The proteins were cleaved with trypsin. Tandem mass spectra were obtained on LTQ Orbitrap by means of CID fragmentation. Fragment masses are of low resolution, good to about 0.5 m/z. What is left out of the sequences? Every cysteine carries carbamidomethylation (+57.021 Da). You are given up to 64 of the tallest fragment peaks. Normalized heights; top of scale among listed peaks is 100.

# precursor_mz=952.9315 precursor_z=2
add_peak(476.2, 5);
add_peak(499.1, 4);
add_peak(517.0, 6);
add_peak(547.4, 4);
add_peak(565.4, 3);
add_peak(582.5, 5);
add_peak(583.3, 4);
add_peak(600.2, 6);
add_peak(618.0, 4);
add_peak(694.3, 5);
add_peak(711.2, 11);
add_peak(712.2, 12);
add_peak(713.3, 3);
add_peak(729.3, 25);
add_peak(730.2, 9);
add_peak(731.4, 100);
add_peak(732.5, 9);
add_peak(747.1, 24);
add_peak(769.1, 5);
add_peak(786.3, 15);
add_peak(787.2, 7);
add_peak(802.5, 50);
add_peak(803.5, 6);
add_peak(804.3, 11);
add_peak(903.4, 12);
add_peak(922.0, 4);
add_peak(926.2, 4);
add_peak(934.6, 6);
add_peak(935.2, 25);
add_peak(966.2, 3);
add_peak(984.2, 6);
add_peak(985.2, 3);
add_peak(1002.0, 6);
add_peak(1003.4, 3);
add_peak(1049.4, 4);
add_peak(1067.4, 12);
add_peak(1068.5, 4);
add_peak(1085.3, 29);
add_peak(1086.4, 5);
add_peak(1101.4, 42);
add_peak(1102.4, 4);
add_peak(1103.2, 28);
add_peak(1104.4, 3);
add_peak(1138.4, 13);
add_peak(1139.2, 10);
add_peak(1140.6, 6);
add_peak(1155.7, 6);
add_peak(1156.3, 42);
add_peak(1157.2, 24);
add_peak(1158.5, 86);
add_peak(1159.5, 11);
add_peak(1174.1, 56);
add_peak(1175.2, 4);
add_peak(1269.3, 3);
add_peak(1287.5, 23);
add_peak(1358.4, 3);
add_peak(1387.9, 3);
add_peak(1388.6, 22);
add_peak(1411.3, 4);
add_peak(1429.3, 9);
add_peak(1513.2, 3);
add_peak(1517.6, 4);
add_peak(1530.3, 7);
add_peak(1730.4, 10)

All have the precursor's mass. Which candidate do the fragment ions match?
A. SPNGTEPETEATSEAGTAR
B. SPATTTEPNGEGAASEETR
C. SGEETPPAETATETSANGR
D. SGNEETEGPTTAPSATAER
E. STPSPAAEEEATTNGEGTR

Answer: D, SGNEETEGPTTAPSATAER.

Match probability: 99%
Annotated peaks: y7 (731.4), y12 (1158.5), b12 (1174.1), y8 (802.5), b12-18 (1156.3), y11 (1101.4), b11-18 (1085.3), b11 (1103.2), b7-18 (729.3), b7 (747.1), b12-18 isotope (1157.2), y13 (1287.5), y14 (1388.6), b8-18 (786.3), y9 (903.4), y12 isotope (1159.5), b8 (804.3), b18 (1730.4), b15 (1429.3), y7 isotope (732.5), b6-18 (600.2), y8 isotope (803.5), b10-18 (984.2), y12-18 (1140.6), b5 (517.0), y4 (476.2), y5 (547.4), y15 (1517.6), b6 (618.0), b12 isotope (1175.2), b5-18 (499.1), y11 isotope (1102.4), b15-18 (1411.3), b14 (1358.4), y13-18 (1269.3)